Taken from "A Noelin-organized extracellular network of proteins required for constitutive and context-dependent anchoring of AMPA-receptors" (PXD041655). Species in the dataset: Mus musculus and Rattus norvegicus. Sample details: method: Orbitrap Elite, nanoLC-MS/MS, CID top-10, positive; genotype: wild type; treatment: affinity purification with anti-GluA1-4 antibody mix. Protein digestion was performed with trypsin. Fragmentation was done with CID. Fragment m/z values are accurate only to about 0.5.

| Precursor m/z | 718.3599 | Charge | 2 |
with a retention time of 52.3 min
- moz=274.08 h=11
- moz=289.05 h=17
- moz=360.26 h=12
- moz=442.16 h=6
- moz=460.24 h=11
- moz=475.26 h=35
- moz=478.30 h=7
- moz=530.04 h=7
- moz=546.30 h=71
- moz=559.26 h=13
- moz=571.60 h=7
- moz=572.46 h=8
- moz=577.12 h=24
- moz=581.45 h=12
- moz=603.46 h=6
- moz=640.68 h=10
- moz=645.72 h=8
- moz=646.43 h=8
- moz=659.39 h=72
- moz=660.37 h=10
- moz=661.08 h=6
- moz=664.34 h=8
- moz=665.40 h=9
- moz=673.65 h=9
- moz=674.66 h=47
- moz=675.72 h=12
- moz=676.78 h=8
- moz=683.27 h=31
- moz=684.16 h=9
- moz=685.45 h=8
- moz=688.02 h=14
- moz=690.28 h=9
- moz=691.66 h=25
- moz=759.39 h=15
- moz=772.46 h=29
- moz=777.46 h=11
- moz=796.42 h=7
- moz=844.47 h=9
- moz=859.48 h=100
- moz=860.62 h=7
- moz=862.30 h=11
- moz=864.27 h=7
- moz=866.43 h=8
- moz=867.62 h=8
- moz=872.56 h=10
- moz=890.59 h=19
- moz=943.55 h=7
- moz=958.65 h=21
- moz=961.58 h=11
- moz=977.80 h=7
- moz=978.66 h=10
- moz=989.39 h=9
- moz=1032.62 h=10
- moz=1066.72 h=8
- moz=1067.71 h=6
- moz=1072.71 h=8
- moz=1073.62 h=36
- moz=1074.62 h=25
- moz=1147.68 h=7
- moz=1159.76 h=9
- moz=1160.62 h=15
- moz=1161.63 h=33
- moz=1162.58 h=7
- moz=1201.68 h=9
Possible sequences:
- FSGADVSILAADNR (confidence 99%)
PTMs: none
Elemental formula: C61H98N18O22
Mass error: -3.5 ppm
Intensity explained: 55%
Backbone bonds with an ion: 10 of 13
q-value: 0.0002
From protein: Kinase non-catalytic C-lobe domain-containing protein 1 (Kndc1, Q0KK55)
Protein positions: 1702-1715
Organism: Mus musculus
Neutral mass: 1434.705 Da
Peak identities: {"274.08": "b3-H2O", "289.05": "y2", "460.24": "b5-H2O", "475.26": "y4", "478.30": "b5", "546.30": "y5", "559.26": "b6-H2O", "659.39": "y6", "660.37": "y6+i", "664.34": "b7", "759.39": "b8-H2O", "772.46": "y7", "777.46": "b8", "859.48": "y8", "860.62": "y8+i", "872.56": "b9-H2O", "890.59": "b9", "943.55": "b10-H2O", "958.65": "y9", "961.58": "b10", "1032.62": "b11", "1073.62": "y10", "1074.62": "y10+i", "1147.68": "b12", "1201.68": "y12"}